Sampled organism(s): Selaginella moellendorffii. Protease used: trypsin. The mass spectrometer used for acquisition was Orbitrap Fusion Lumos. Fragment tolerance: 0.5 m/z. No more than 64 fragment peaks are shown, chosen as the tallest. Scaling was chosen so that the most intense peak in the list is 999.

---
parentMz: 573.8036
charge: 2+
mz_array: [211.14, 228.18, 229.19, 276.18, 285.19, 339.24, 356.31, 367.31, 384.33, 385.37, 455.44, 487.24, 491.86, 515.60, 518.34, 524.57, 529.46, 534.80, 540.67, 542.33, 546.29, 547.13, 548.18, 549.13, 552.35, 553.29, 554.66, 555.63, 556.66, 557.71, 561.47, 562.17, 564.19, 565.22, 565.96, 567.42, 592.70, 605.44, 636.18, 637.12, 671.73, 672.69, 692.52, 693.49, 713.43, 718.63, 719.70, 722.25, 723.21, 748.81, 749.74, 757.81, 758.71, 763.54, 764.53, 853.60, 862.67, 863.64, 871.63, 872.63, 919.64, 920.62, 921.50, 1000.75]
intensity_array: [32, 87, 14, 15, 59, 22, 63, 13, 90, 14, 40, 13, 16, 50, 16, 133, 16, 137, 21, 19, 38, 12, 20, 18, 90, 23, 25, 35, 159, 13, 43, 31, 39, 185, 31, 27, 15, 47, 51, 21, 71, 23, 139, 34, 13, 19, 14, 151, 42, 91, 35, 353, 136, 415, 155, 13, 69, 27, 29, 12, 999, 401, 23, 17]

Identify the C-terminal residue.
K = lysine.

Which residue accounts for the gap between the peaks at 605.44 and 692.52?
The difference is 87.08, which corresponds to serine (S), residue mass 87.03.

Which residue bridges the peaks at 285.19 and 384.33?
Subtraction gives 99.14, which matches the residue mass of valine (V) (99.07).

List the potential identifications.
VQGVASSLEEK - 99%

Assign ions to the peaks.
y9 919.64, y7 763.54, y9 13C 920.62, precursor-H2O++ 565.22, y7 13C 764.53, y6 692.52, y10++ 524.57, b4 384.33, b2 228.18, y8 862.67, a4 356.31, b3 285.19, y5 605.44, b5 455.44, y6 13C 693.49, b2-NH3 211.14, b9 871.63, y8 13C 863.64, b4 13C 385.37, b9 13C 872.63

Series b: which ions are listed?
b2, b3, b4, b5 and b9.

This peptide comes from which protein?
Uncharacterized protein (SELMODRAFT_425597, D8STM0), residues 886 to 896 (shared; other genes: 1).

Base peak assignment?
You are looking at y9 at m/z 919.64, which corresponds to the last 9 residues (GVASSLEEK), charge 1+.